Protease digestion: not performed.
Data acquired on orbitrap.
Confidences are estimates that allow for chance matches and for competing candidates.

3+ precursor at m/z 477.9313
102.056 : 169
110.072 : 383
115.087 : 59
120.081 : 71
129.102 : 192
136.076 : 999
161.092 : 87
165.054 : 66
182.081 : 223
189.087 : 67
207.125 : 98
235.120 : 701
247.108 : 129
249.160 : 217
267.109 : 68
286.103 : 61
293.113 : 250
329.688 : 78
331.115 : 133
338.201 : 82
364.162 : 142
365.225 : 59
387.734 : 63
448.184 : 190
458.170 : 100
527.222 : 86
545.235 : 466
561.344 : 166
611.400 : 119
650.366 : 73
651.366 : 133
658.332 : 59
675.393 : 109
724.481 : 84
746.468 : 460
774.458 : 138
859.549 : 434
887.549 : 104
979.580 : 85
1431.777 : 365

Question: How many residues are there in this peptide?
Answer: It has 11 residues.

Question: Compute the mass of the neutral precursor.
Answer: 1430.772 Da, from (m/z − 1.00728) × 3.

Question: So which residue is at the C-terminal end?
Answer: That is tyrosine (Y).

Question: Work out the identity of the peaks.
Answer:
- 182.081: y1+ +Y
- 448.184: y3+ +HE
- 545.235: y4+ +P
- 561.344: b4+
- 675.393: b5+ +N
- 338.201: b5++
- 774.458: b6+ +V
- 387.734: b6++
- 887.549: b7+ +I
- 293.113: y2-H2O+
- 527.222: y4-H2O+
- 329.688: b5-NH3++
- 249.160: a2+
- 746.468: a6+
- 859.549: a7+
- 1431.777: prec+
- 207.125: internal PH-CO
- 235.120: internal PH
- 267.109: internal HE
- 364.162: internal PHE
- 102.056: imm. E
- 110.072: imm. H
- 136.076: imm. Y

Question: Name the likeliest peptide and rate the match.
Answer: YIRKNVIPHEY, 99%

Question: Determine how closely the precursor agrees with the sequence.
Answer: The error is +3.5 ppm, given a calculated m/z of 477.9296.

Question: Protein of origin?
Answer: Exonuclease 3'-5' domain-containing protein 2 (EXD2, Q9NVH0), residues 429 to 439.